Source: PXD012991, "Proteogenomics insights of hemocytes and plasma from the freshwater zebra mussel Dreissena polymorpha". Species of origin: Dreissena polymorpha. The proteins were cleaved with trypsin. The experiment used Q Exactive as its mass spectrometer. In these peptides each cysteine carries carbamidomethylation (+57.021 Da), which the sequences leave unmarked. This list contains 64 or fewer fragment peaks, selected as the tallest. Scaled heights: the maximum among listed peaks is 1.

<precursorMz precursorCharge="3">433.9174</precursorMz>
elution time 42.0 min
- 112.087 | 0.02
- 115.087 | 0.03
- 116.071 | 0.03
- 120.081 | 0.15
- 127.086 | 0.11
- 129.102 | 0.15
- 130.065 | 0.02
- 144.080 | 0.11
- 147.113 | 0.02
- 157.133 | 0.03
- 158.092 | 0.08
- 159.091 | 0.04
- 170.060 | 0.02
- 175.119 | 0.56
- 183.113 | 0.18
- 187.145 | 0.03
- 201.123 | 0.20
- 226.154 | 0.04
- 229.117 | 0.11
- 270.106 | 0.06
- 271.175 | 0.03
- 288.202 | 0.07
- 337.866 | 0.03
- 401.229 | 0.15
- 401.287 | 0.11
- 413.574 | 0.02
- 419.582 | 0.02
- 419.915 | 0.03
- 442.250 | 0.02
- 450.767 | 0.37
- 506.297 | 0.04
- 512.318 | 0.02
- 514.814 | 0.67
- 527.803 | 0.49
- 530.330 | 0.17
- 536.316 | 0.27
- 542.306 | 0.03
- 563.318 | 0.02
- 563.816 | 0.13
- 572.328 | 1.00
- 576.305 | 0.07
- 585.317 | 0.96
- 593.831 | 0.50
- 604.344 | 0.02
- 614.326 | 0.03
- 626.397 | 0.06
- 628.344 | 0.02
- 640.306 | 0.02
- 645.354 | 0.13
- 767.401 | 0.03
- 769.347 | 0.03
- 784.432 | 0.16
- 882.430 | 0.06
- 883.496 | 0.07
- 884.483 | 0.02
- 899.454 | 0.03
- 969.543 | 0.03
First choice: LDK[Carbamyl]VRDELIR - 0.90
Modifications: carbamylation on K3; Theoretical neutral mass: 1298.7306 Da; Mass error: -0.2 ppm; Explained intensity: 58%; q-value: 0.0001; Protein: Coactosin-like protein (DPMN_170267, A0A9D4DYX7); Position in protein: 123-132; Protein's organism: Dreissena polymorpha
Peak assignments: y1+ = 175.119; y2+ = 288.202; y3+ = 401.287; y4+ = 530.330; y5+ = 645.354; y6++ = 401.229; y7++ = 450.767; y8++ = 536.316; y9++ = 593.831; b2+ = 229.117; b7+ = 899.454; b9++ = 563.318; y1-NH3+ = 158.092; y2-NH3+ = 271.175; y4-H2O+ = 512.318; y6-NH3+ = 784.432; y7-NH3+ = 883.496; y7-NH3++ = 442.250; y8-NH3++ = 527.803; y9-NH3++ = 585.317; b7-NH3+ = 882.430; a2+ = 201.123; internal-DK[Carbamyl]VR = 542.306; imm. R-NH3 = 112.087